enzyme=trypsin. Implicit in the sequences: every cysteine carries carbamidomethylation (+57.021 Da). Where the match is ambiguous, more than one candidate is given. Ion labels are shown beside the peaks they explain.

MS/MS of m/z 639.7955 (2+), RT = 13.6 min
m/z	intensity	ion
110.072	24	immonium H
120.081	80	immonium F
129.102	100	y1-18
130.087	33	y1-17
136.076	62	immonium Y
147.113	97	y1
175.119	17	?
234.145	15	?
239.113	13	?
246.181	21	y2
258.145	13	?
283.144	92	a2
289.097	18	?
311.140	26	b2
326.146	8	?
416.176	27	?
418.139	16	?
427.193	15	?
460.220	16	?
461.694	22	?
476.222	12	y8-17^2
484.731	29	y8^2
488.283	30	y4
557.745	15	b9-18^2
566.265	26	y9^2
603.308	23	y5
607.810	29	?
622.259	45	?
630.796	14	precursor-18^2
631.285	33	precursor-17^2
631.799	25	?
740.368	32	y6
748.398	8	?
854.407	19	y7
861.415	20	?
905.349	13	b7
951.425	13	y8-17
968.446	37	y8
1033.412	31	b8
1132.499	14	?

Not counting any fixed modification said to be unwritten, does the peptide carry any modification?
No reportable modification.

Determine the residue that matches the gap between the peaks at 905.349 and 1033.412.
It works out to 128.063, which fits glutamine (Q) (residue mass 128.059).

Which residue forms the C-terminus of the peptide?
K, that is, lysine.

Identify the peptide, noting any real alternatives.
FYNNHDNQVK
Confidence: almost certain

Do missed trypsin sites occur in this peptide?
None present.

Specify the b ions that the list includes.
b2, b7 and b8.

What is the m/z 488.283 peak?
m/z 488.283 is labelled y4, which refers to the last 4 residues (NQVK), charge 1+.